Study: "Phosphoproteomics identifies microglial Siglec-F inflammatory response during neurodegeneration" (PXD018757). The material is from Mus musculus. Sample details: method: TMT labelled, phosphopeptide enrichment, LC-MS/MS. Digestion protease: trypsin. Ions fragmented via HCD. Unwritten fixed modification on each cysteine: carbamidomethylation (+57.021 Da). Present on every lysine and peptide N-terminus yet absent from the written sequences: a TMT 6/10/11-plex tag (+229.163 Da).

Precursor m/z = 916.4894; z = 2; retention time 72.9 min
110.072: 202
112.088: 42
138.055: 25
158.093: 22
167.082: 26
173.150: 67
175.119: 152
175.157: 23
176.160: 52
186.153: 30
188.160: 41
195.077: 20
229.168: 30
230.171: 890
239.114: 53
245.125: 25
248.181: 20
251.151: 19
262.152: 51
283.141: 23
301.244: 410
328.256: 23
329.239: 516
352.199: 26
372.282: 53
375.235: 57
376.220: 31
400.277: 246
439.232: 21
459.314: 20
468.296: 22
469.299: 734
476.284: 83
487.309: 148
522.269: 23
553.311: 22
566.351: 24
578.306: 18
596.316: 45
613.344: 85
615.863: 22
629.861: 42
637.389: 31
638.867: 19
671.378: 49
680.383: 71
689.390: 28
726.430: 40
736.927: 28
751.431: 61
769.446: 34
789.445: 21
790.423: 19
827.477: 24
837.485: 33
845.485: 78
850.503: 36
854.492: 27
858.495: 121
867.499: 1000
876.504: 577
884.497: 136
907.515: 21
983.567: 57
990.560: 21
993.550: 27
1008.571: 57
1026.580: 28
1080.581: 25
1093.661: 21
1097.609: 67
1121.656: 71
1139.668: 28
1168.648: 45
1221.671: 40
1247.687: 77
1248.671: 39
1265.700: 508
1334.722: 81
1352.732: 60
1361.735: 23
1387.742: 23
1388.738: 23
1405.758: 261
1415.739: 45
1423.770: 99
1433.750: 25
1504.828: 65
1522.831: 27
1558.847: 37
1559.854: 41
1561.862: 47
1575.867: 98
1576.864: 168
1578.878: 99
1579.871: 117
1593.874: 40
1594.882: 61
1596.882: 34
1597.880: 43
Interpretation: VAS[Phospho]PANVGTLHTLSR
Probability correct: 0.99
Elemental formula: C73[13C]4H132N22[15N]O26P; Monoisotopic mass: 1830.9556 Da; Precursor error: +4.7 ppm; Matched intensity: 69%; Backbone bonds with an ion: 14 of 14; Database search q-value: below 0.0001; From protein: Guanine nucleotide exchange protein SMCR8 (Smcr8, Q3UMB5); Residues: 786-800; Measured neutral mass: 1830.964 Da
Peak labels:
| m/z | ion |
|---|---|
| 110.07 | H immonium |
| 112.09 | R-NH3 immonium |
| 158.09 | y1-NH3 |
| 175.12 | y1 |
| 230.17 | tag ion |
| 239.11 | int HT |
| 245.13 | y2-NH3 |
| 251.15 | int LH |
| 262.15 | y2 |
| 283.14 | int PAN |
| 301.24 | a1 |
| 329.24 | b1 |
| 352.20 | int TLH |
| 372.28 | a2 |
| 375.24 | y3 |
| 400.28 | b2 |
| 439.23 | int HTLS |
| 469.30 | b3-H3PO4 |
| 476.28 | y4 |
| 566.35 | b4-H3PO4 |
| 596.32 | y5-NH3 |
| 613.34 | y5 |
| 629.86 | b11-H3PO4 2+ |
| 637.39 | b5-H3PO4 |
| 680.38 | b12-H3PO4 2+ |
| 726.43 | y6 |
| 736.93 | b13-H3PO4 2+ |
| 751.43 | b6-H3PO4 |
| 827.48 | y7 |
| 850.50 | b7-H3PO4 |
| 867.50 | p-H3PO4 2+ |
| 884.50 | y8 |
| 907.52 | b8-H3PO4 |
| 983.57 | y9 |
| 1008.57 | b9-H3PO4 |
| 1080.58 | y10-NH3 |
| 1097.61 | y10 |
| 1121.66 | b10-H3PO4 |
| 1168.65 | y11 |
| 1247.69 | y12-H2O |
| 1248.67 | y12-NH3 |
| 1265.70 | y12 |
| 1334.72 | y13-H3PO4 |
| 1405.76 | y14-H3PO4 |